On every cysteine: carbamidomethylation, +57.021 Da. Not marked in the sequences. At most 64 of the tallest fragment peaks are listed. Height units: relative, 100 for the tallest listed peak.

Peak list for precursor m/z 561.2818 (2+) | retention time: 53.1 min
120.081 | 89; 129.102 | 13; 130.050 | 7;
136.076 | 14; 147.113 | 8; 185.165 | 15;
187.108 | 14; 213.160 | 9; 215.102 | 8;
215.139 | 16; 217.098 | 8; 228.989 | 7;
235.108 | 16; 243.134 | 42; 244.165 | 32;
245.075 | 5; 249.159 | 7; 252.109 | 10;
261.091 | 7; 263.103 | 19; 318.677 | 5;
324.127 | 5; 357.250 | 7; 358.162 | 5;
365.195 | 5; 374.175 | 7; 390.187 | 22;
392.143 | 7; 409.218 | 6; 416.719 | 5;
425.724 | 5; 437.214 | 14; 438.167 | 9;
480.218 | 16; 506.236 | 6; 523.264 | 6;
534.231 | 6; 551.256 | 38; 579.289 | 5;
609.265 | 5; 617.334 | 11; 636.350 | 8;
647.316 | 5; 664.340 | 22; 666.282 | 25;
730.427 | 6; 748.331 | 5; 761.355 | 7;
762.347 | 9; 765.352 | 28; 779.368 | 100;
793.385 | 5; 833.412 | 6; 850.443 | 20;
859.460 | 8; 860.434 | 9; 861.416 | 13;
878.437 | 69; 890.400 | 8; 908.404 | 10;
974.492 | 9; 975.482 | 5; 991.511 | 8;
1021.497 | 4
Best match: FDEIMELPK
How sure: high
Close rivals: nothing close
Chemical formula: C51H80N10O16S
Explained intensity: 25%
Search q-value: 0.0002
Neutral mass: 1120.549 Da
Order taken from the database: M5-E6
Annotation:
120.081	immonium F
129.102	y1-H2O
147.113	y1
235.108	a2
244.165	y2
263.103	b2
357.250	y3
358.162	DEI internal
374.175	EIM internal
392.143	b3
617.334	y5
859.460	y7
974.492	y8

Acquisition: Experimental condition: organism: Metallosphaera javensis; material: whole cells; treatment: none (host monoculture). Proteins were proteolysed with trypsin. Instrument used: Orbitrap Exploris 480. Fragmentation used: HCD.